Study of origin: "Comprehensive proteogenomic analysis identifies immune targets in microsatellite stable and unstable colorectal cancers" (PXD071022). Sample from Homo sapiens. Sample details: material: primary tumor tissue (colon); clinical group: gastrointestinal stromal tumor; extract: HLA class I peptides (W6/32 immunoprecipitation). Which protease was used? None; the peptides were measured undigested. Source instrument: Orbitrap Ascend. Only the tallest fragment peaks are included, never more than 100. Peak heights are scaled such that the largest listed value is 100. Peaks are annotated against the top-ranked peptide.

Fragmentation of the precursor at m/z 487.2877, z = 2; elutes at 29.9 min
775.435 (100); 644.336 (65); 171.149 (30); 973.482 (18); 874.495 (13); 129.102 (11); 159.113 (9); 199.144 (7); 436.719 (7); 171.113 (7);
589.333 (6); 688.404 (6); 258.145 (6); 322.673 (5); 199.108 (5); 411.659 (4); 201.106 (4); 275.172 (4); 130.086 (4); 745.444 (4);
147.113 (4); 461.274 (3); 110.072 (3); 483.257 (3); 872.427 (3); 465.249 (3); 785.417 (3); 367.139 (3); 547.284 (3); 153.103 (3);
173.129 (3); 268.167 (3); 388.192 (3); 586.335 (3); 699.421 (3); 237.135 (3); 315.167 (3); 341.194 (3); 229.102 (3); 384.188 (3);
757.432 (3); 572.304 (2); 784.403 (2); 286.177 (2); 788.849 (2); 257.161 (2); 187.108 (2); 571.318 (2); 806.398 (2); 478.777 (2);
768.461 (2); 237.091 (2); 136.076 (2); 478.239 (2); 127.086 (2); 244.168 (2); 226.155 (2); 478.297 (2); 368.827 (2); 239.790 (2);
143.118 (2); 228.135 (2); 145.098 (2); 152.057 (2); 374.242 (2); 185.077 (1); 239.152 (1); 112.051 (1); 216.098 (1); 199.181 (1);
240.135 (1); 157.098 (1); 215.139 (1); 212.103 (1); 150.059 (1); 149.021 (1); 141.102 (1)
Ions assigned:
147.11  y1
275.17  y2
374.24  y3
461.27  y4
589.33  y5
688.40  y6
775.44  y7
874.50  y8
199.14  b2
286.18  b3
129.10  y1-H2O
130.09  y1-NH3
257.16  y2-H2O
258.15  y2-NH3
571.32  y5-H2O
572.30  y5-NH3
268.17  b3-H2O
171.15  a2
478.78  precursor-NH3++
159.11  internal VS-CO
187.11  internal VS
216.10  internal QS
228.14  internal VQ
315.17  internal SVQ
Candidate peptides:
1. VVSVQSVQK (almost certain, 99%)
Modifications: none; Elemental formula: C42H76N12O14; Monoisotopic mass: 972.5604 Da; Error: +0.5 ppm; Backbone bonds with an ion: 8 of 8; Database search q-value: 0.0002; Source protein: Zinc finger and BTB domain-containing protein 20 (ZBTB20, Q9HC78); Protein's organism: Homo sapiens; Neutral mass: 972.561 Da